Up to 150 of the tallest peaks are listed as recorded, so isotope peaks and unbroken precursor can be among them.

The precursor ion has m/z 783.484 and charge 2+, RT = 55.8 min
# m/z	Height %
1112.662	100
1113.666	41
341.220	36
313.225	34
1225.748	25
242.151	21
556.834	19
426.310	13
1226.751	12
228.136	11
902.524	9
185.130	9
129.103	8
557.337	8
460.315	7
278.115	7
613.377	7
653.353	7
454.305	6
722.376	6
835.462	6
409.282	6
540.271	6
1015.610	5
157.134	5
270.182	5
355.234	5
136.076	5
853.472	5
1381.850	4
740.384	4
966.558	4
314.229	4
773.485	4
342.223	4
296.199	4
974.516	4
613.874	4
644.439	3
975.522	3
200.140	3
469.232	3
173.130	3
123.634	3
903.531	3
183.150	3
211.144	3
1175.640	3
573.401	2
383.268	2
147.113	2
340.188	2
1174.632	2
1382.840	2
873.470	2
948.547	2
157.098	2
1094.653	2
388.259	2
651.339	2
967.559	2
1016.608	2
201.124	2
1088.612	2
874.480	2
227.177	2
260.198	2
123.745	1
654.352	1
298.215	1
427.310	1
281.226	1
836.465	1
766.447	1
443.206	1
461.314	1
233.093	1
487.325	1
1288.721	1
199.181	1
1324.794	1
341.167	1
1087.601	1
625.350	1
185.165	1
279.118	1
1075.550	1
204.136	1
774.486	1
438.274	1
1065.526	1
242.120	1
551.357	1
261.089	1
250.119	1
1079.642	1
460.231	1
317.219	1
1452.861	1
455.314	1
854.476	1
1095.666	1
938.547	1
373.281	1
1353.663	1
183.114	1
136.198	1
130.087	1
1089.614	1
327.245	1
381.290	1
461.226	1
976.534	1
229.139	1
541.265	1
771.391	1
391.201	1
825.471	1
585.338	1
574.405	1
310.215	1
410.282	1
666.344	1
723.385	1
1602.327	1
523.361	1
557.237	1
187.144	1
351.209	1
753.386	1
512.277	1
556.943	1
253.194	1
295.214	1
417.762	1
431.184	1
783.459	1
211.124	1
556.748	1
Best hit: LAGVLPIEEAISLLK
How sure: firm
Alternative assignments: none
Chemical formula: C73H128N16O21
Calculated mass: 1564.9440 Da
Bond coverage: 13 of 14
Source protein: Pyruvate:ferredoxin oxidoreductase (nifJ, A0A4P6HK05)
Residues: 570-584
Order taken from the database: L1-A2
Annotation: 129.103 (y1-18), 130.087 (y1-17), 147.113 (y1), 157.098 (GV internal), 157.134 (a2), 173.130 (IS-28 internal), 183.114 (IS-18 internal), 183.150 (LP-28 internal), 185.130 (b2), 199.181 (LL-28 internal), 201.124 (IS internal), 211.144 (LP internal), 227.177 (LL internal), 228.136 (AGV internal), 229.139 (AGV internal isotope), 242.151 (b3), 260.198 (y2), 270.182 (GVL internal), 310.215 (VLP internal), 313.225 (a4), 314.229 (a4 isotope), 340.188 (PIE internal), 341.220 (b4), 342.223 (b4 isotope), 373.281 (y3), 426.310 (a5), 427.310 (a5 isotope), 454.305 (b5), 460.315 (y4), 461.314 (y4 isotope), 469.232 (PIEE internal), 523.361 (a6), 540.271 (PIEEA internal), 551.357 (b6), 556.834 (y10^2+), 557.337 (y10^2+ isotope), 573.401 (y5), 574.405 (y5 isotope), 613.377 (y11^2+), 613.874 (y11^2+ isotope), 644.439 (y6), 653.353 (PIEEAI internal), 654.352 (PIEEAI internal isotope), 773.485 (y7), 774.486 (y7 isotope), 902.524 (y8), 903.531 (y8 isotope), 1015.610 (y9), 1016.608 (y9 isotope), 1094.653 (y10-18), 1112.662 (y10), 1113.666 (y10 isotope), 1225.748 (y11), 1226.751 (y11 isotope), 1381.850 (y13)
Probable co-eluting peptide: YNLSLTGDDVVALGK, charge 2, m/z 782.92; its peaks: 204.136 (y2), 278.115 (b2), 317.219 (y3), 388.259 (y4), 391.201 (b3), 487.325 (y5), 873.470 (y9), 974.516 (y10), 1087.601 (y11), 1174.632 (y12)

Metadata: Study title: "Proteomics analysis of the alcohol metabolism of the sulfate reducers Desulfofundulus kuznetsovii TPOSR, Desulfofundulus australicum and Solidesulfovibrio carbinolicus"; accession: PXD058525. Conditions of this sample: material: cells; genotype: wild type; treatment: electron donor: methanol; dose: 20 mM; medium: sulfate basal medium with cobalt and vitamin B12; time: mid-exponential phase. The digesting enzyme was trypsin. How were the spectra acquired? On Orbitrap Exploris 480, using HCD.